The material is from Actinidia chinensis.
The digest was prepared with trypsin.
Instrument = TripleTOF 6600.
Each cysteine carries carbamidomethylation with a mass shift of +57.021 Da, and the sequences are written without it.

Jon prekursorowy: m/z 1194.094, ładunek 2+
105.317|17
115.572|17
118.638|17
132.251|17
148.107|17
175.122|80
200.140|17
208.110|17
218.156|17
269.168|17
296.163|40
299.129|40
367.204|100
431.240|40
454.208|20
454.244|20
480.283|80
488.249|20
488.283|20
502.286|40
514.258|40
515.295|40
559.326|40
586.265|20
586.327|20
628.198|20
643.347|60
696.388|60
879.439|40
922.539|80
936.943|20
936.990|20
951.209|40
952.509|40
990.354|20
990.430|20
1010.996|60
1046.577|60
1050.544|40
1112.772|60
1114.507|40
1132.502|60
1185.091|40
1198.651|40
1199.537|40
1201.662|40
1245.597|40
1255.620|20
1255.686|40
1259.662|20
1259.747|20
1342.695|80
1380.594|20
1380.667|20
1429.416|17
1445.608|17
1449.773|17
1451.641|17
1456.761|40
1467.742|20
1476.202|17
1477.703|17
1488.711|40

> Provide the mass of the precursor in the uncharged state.
Applying (m/z − 1.00728) × 2 yields 2386.173 Da.

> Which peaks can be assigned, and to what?
367.204: b4, 175.122: y1, 480.283: b5, 922.539: y8, 1342.695: y12, 696.388: y6, 643.347: b6, 1010.996: y18++, 1132.502: b11, 296.163: b3, 559.326: y5, 1114.507: b11-H2O, 1185.091: precursor-H2O++, 1198.651: y10, 1255.686: y11, 1456.761: y13

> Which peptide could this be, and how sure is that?
#1 (pyro)-QLAALYCGANSGFELIHGLVDR, probability 0.99